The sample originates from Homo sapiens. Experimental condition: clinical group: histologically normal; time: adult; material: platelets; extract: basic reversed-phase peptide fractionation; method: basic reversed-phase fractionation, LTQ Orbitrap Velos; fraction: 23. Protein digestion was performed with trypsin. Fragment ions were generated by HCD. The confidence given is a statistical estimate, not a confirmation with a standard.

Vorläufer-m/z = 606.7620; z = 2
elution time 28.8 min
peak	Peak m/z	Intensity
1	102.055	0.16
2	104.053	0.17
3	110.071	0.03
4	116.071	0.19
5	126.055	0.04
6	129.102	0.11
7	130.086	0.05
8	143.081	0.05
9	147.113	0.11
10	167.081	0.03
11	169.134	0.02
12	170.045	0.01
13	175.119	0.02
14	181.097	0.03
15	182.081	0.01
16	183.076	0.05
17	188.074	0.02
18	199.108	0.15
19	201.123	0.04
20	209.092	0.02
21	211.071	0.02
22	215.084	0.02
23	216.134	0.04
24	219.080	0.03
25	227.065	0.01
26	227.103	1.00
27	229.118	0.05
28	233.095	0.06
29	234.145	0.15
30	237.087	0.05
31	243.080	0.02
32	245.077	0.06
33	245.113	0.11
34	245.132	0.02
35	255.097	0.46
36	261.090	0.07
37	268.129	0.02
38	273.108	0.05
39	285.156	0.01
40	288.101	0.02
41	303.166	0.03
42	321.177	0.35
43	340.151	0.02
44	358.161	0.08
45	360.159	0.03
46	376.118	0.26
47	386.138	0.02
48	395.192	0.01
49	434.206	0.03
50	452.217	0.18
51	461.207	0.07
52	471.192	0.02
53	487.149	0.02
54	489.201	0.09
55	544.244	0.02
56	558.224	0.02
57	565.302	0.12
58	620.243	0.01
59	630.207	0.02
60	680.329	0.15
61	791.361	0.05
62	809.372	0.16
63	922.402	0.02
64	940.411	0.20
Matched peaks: y1 = 147.113 | y2 = 234.145 | y3 = 321.177 | y4 = 452.217 | y5 = 565.302 | y6 = 680.329 | y7 = 809.372 | y8 = 940.411 | b2 = 273.108 | y1-H2O = 129.102 | y1-NH3 = 130.086 | y2-H2O = 216.134 | y3-H2O = 303.166 | y4-H2O = 434.206 | y7-H2O = 791.361 | y8-H2O = 922.402 | b2-H2O = 255.097 | b3-H2O = 386.138 | b5-H2O = 630.207 | a1 = 116.071 | a2 = 245.113 | internal DL-CO = 201.123 | internal MS = 219.080 | internal ED-H2O = 227.065 | internal DL = 229.118 | internal EM-CO = 233.095 | internal EM-H2O = 243.080 | internal ED = 245.077 | internal LM = 245.132 | internal EM = 261.090 | internal EDL-H2O = 340.151 | internal EDL = 358.161 | internal DLM = 360.159 | internal MED = 376.118 | internal MEDL = 489.201 | imm. E = 102.055 | imm. M = 104.053
Call: (ac)-TEMEDLMSSK
Confidence: 99%
Modifications: acetylation on the N-terminus
Formula: C48H81N11O21S2
Precursor error: +3.7 ppm
Share of listed intensity explained: 68%
Cleavages seen: 8 of 9
Source protein: Myosin-9 (MYH9, P35579)
Position in protein: 1504-1513
Neutral mass: 1211.509 Da